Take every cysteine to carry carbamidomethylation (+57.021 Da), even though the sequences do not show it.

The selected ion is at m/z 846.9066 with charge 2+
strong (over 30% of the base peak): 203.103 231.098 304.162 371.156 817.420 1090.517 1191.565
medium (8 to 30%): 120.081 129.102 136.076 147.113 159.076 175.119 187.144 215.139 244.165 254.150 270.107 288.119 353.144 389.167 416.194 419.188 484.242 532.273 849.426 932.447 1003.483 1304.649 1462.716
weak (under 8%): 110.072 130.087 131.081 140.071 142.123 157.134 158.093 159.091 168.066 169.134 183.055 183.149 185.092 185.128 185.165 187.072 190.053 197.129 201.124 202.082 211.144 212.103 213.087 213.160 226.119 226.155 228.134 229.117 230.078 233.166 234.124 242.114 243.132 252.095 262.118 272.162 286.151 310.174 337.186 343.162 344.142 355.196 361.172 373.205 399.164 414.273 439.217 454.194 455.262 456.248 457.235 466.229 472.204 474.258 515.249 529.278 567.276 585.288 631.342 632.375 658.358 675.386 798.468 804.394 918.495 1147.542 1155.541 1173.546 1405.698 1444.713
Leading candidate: TEGTITSADWVLDER (0.99)
Modified residues: none; Precursor mass error: -0.9 ppm; Matched intensity: 71%; Bonds covered: 13 of 14; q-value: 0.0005; Order taken from the database: T1-E2
Fragment assignments: 175.12 = y1; 304.16 = y2; 419.19 = y3; 532.27 = y4; 631.34 = y5; 817.42 = y6; 932.45 = y7; 1003.48 = y8; 1090.52 = y9; 1191.57 = y10; 1304.65 = y11; 1405.70 = y12; 1462.72 = y13; 231.10 = b2; 288.12 = b3; 389.17 = b4; 158.09 = y1-NH3; 286.15 = y2-H2O; 515.25 = y4-NH3; 1173.55 = y10-H2O; 1444.71 = y13-H2O; 213.09 = b2-H2O; 270.11 = b3-H2O; 371.16 = b4-H2O; 484.24 = b5-H2O; 585.29 = b6-H2O; 203.10 = a2; 361.17 = a4; 131.08 = int GT-CO; 159.08 = int GT; 185.17 = int VL-CO; 187.07 = int EG; 187.14 = int TI-CO; 197.13 = int TI-H2O; 201.12 = int LD-CO; 213.16 = int VL; 215.14 = int TI; 229.12 = int LD; 254.15 = int GTI-H2O; 272.16 = int GTI; 373.21 = int GTIT; 159.09 = imm W

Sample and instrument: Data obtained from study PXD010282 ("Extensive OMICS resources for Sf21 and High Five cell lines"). The study's record names Spodoptera frugiperda and Trichoplusia ni. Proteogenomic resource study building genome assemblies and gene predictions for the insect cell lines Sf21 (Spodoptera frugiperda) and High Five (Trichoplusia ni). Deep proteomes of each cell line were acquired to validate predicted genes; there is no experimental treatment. Conditions of this sample: strain: Sf21; material: cells; extract: tryptic peptides, high pH reversed-phase prefractionated; method: MaxQuant Andromeda peak list, HCD FTMS. Cleaved with trypsin. Multiply charged fragments may be listed at their singly charged m/z, since the data were charge-deconvoluted.